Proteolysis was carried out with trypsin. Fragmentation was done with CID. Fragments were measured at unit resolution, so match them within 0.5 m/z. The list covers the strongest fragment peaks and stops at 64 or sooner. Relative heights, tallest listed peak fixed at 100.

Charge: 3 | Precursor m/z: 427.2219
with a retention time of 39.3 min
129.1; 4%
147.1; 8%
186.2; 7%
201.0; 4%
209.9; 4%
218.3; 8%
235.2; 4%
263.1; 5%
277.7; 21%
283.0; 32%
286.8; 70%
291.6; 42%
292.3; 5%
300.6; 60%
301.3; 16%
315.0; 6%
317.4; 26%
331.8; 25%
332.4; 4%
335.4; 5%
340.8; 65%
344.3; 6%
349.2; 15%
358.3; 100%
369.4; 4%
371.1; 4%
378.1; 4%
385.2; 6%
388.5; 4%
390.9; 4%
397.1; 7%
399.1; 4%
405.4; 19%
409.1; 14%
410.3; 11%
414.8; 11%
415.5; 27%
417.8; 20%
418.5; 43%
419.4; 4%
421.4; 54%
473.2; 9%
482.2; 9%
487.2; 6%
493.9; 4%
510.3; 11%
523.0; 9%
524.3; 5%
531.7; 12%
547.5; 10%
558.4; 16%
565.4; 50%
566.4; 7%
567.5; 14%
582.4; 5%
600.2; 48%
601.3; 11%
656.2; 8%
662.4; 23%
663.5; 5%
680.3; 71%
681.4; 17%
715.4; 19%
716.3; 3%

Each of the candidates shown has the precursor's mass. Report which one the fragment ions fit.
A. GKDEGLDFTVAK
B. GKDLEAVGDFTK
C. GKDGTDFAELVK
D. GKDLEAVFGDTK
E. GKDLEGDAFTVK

Answer: A (GKDEGLDFTVAK). Matches among the b and y ions: 21 for A, 8 for B, 7 for C, 6 for D and 15 for E.

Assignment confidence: near certain
Marked peaks: b7^2+ = 358.3 | y6 = 680.3 | y6^2+ = 340.8 | b6^2+ = 300.6 | prec-H2O^3+ = 421.4 | y5 = 565.4 | b6 = 600.2 | y4 = 418.5 | y3 = 317.4 | y6-H2O^2+ = 331.8 | b7 = 715.4 | y6 isotope = 681.4 | b11-H2O^2+ = 558.4 | b7-H2O^2+ = 349.2 | b11^2+ = 567.5 | b10^2+ = 531.7 | b6 isotope = 601.3 | b10-H2O^2+ = 523.0 | b9-H2O^2+ = 473.2 | b9^2+ = 482.2 | y2 = 218.3 | y1 = 147.1 | y5 isotope = 566.4 | b2 = 186.2 | b5 = 487.2 | y4 isotope = 419.4 | y1-H2O = 129.1 | b7 isotope = 716.3